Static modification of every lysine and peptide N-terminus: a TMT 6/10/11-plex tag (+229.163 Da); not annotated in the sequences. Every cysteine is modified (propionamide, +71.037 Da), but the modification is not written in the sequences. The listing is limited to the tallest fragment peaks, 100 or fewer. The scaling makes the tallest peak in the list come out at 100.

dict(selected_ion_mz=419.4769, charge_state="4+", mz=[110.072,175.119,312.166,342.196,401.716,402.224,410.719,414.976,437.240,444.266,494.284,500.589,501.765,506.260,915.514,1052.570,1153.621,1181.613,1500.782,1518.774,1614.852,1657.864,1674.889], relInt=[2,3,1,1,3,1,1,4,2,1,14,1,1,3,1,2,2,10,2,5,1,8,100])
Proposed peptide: ASREEIHEYRR (0.99)
Molecular formula: C68[13C]4H116N23[15N]O22; Explained intensity: 86%; Bonds covered: 6 of 10; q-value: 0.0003; From protein: Alpha-internexin (Ina, P46660); Location: 307-317; Precursor neutral mass: 1673.878 Da; Residues the ladder does not order: A1-E4, Y9-R10
Interpreted peaks: y1 +R = 175.119 | y3 +YR = 494.284 | y4²⁺ +E = 312.166 | y6²⁺ +IH = 437.240 | y7²⁺ +E = 501.765 | b5²⁺ = 401.716 | b6 +I = 915.514 | b7 +H = 1052.570 | b8 +E = 1181.613 | b10 +YR = 1500.782 | a8 = 1153.621 | precursor-H2O⁴⁺ = 414.976 | precursor = 1674.889 | imm(H) = 110.072

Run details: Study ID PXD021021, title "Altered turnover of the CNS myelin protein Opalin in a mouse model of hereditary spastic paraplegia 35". The sample was taken from Mus musculus. Recorded for this sample: material: brain myelin; mixed conditions: wild type and FA2H knockout at 6, 13 and 17 months. enzyme=trypsin. The experiment used LTQ Orbitrap Velos as its mass spectrometer. Where isotope peaks gave a fragment's charge, it was converted to its singly charged m/z.